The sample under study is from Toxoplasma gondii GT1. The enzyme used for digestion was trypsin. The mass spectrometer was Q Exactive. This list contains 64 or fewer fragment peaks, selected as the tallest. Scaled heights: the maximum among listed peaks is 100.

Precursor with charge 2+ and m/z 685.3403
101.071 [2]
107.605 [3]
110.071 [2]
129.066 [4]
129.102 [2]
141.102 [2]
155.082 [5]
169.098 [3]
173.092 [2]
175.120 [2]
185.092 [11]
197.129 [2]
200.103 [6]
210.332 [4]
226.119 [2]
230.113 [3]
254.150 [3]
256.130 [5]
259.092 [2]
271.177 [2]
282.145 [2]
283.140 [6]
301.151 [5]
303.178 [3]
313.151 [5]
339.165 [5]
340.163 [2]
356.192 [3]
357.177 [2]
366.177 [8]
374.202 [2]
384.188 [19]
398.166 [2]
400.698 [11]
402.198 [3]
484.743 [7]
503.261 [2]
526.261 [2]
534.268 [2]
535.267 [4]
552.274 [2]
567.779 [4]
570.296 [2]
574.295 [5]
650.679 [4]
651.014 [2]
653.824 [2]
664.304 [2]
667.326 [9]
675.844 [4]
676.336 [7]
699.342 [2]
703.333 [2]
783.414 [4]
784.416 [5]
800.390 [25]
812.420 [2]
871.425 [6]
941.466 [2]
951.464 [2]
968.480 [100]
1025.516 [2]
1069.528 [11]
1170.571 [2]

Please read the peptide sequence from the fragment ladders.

For the precursor at m/z 685.3403 in charge state 2+, the neutral mass is 1368.666 Da.

y ions in order from the C-terminus, measured from water plus a proton (19.018):
y1 175.120: +156.102 = R
y? 303.178: +128.058 = a mass that would fit Q, or A + G
y? 503.261: +200.083 = a mass that would fit A + E
y? 574.295: +71.034 = A
y? 703.333: +129.038 = E
y? 800.390: +97.057 = P
y? 871.425: +71.035 = A
y? 968.480: +97.055 = P
y? 1069.528: +101.048 = T
y? 1170.571: +101.043 = T
From the final y ion to the full peptide (MH+): 199.10 = a mass that would fit A + Q

b ladder (N-terminus first), start = proton (1.007):
b? 129.066: +128.059 = a mass that would fit Q, or A + G
b? 200.103: +71.037 = A
b? 301.151: +101.048 = T
b? 402.198: +101.047 = T

Combined: {128.059}ATTPAPEA{200.083}{128.058}R. These steps give only the mass of each gap.

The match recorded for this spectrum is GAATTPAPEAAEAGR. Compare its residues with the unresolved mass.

128.059 = GA (calculated 128.059)
200.083 = AE (calculated 200.080)
128.058 = AG (calculated 128.059)
Peptide mass: 1368.663 Da (calculated).

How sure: near certain, 99%
Peaks accounted for: 101.071 [a2], 129.066 [b2], 141.102 [internal PA-CO], 155.082 [internal AT-H2O], 169.098 [internal PA], 173.092 [internal AT], 175.120 [y1], 200.103 [b3], 283.140 [b4-H2O], 301.151 [b4], 303.178 [y3], 374.202 [a5], 384.188 [b5-H2O], 400.698 [y8++], 402.198 [b5], 484.743 [y10++], 503.261 [y5], 526.261 [y11-H2O++], 535.267 [y11++], 552.274 [b7-H2O], 574.295 [y6], 676.336 [p-H2O++], 703.333 [y7], 800.390 [y8], 871.425 [y9], 968.480 [y10], 1069.528 [y11], 1170.571 [y12]